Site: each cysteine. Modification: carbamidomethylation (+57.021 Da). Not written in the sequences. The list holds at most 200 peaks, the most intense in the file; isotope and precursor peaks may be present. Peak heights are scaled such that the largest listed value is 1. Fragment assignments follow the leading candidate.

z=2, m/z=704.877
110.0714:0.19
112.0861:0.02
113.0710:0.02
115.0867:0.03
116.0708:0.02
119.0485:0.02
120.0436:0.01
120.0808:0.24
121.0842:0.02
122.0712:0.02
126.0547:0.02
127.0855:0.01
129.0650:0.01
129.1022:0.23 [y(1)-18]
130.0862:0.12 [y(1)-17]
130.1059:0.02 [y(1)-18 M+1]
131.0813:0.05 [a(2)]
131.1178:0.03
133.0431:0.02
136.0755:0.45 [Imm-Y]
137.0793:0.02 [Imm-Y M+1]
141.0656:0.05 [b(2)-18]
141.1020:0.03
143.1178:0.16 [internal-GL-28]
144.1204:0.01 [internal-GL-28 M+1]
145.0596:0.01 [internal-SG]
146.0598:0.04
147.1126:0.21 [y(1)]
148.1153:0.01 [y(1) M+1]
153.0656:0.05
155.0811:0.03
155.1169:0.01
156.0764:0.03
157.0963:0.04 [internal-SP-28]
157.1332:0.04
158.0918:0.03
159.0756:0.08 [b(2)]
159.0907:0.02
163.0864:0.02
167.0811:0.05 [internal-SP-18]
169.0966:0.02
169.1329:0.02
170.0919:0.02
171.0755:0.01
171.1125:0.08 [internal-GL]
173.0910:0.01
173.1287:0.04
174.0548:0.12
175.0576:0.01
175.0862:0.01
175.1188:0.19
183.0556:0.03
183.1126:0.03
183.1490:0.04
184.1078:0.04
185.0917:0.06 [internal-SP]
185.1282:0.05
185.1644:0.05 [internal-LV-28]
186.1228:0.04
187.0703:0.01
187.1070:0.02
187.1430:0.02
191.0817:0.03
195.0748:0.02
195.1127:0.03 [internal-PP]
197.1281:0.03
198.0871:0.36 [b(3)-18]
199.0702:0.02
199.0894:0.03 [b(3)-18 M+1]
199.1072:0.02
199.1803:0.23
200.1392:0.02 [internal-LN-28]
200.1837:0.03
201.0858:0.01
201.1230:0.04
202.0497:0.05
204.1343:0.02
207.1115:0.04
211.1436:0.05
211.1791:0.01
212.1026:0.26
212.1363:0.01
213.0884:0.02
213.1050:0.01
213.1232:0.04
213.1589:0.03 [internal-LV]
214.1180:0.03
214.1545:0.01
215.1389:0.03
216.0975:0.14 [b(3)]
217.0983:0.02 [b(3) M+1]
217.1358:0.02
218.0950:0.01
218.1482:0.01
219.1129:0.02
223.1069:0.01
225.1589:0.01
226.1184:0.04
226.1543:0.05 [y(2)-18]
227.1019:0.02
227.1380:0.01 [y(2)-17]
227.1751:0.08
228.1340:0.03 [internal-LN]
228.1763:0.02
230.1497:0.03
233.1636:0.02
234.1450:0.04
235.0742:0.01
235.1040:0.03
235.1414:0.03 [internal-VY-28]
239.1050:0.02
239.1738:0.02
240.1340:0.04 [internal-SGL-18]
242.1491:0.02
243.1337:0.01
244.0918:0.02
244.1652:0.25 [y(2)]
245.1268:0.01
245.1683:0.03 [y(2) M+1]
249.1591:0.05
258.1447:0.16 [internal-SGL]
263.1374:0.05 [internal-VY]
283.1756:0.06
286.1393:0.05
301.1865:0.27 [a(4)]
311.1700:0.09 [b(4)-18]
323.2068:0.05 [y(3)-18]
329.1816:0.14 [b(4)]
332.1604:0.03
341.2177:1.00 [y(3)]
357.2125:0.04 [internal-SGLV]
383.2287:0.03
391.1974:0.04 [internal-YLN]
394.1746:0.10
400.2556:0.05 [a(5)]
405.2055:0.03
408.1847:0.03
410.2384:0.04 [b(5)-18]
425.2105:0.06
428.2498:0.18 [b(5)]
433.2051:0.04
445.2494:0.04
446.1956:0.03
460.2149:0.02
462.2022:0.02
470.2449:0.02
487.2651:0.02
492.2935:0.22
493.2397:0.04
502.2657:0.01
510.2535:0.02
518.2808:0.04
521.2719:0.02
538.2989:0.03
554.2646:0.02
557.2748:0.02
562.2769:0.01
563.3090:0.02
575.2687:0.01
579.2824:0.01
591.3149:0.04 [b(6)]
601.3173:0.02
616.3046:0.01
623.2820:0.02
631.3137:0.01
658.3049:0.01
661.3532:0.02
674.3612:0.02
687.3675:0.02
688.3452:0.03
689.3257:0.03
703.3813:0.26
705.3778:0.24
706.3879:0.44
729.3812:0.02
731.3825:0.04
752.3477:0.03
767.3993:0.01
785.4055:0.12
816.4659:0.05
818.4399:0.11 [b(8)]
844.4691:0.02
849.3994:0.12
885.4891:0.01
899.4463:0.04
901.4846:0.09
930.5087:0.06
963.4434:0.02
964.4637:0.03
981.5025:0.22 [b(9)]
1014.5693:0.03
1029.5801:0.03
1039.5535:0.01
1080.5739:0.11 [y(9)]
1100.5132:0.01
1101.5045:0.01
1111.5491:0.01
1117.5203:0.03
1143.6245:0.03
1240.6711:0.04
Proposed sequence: ASGLVYLNYSPPK
Probability correct: 99%
Other candidates: none
Mods: none
Formula: C66H101N15O19
Calculated mass: 1407.7398 Da
Bond coverage: 10 of 12
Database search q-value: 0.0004
Source protein: SFRICE_009838 (LOC126912939, A0A2H1VS98)
Taxon: Spodoptera frugiperda

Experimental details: Organisms in this study: Spodoptera frugiperda and Trichoplusia ni. Conditions of this sample: strain: Sf21; material: cells; extract: tryptic peptides, high pH reversed-phase prefractionated; method: MaxQuant Andromeda peak list, HCD FTMS. Digested with trypsin. The peak lists were processed by MaxQuant, which moves fragments of known charge to their 1+ m/z.